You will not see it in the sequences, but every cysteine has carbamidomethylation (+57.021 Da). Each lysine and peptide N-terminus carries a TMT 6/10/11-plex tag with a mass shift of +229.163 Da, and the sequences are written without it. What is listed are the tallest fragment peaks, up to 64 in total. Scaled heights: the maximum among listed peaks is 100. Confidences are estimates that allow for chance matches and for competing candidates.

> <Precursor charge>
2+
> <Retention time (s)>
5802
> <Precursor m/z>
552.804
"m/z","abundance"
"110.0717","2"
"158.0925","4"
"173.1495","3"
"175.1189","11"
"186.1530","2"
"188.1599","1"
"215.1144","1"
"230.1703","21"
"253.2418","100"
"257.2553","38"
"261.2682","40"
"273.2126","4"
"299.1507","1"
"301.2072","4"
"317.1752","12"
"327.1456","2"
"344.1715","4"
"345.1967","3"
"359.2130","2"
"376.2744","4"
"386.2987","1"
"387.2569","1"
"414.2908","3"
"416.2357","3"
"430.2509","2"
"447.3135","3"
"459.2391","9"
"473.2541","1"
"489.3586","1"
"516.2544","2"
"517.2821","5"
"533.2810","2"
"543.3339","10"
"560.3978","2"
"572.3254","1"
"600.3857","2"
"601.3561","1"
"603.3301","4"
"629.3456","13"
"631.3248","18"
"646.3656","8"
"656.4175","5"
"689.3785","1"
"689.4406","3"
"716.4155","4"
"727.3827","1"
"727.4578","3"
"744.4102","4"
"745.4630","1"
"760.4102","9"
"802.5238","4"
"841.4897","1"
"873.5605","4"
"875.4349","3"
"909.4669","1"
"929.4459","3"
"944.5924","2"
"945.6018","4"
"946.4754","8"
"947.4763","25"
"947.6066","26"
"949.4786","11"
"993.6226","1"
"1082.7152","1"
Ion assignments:
m/z 175.1189: y1 +R
m/z 689.3785: y5
m/z 760.4102: y6 +A
m/z 345.1967: b1 +D
m/z 416.2357: b2 +A
m/z 517.2821: b3 +T
m/z 631.3248: b4 +N
m/z 744.4102: b5 +L
m/z 158.0925: y1-NH3
m/z 344.1715: y2-NH3
m/z 727.3827: b5-NH3
m/z 603.3301: a4
m/z 716.4155: a5
m/z 230.1703: cleaved tag
Leading candidate: DATNLWR, probability 0.90
Intensity explained: 19% | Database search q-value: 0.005 | Source protein: Protein disulfide-isomerase (MGAL_10B042352, A0A8B6BL85) | Organism: Mytilus galloprovincialis | Residues whose order the peaks leave open: none

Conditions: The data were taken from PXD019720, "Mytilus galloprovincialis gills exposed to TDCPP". The sample is from Mytilus galloprovincialis. Sample conditions: run type: fraction series; material: gills; mixed conditions: control, solvent control (acetone) and TDCPP 10 µg/L at 7 and 28 days; extract: high pH reversed-phase peptide fraction; fraction: fraction 5. Protease: trypsin. The experiment used LTQ Orbitrap Elite as its mass spectrometer.